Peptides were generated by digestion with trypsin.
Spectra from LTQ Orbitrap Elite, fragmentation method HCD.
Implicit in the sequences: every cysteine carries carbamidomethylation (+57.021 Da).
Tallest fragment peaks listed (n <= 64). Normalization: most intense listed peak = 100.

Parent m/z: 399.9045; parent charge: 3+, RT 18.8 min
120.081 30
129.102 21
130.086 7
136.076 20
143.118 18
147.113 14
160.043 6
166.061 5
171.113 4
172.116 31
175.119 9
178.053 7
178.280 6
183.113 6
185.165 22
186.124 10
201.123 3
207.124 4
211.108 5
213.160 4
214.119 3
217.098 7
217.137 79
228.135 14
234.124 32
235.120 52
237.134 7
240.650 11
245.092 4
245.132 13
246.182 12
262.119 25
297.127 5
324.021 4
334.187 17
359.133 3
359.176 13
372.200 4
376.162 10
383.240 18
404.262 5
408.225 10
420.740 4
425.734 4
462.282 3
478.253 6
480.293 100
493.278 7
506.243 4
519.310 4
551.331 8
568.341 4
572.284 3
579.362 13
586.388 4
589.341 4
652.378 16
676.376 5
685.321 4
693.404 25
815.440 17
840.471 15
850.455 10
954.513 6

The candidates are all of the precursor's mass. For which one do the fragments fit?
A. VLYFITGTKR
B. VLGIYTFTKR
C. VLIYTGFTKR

B
Matches (b and y ions) = 4 for A, 8 for B and 5 for C.

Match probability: 99%
Interpreted peaks: 120.081: F immonium | 185.165: a2 | 136.076: Y immonium | 815.440: y6 | 652.378: y5 | 408.225: y6^2 | 175.119: y1 | 551.331: y4 | 493.278: y8^2 | 404.262: y3 | 213.160: b2
Another precursor seems to contribute: MLNFNVPHVK/3 at m/z 400.22, with 147.113: y1 | 245.132: b2 | 246.182: y2 | 359.176: b3 | 383.240: y3 | 480.293: y4 | 506.243: b4 | 579.362: y5 | 693.404: y6 | 840.471: y7 | 954.513: y8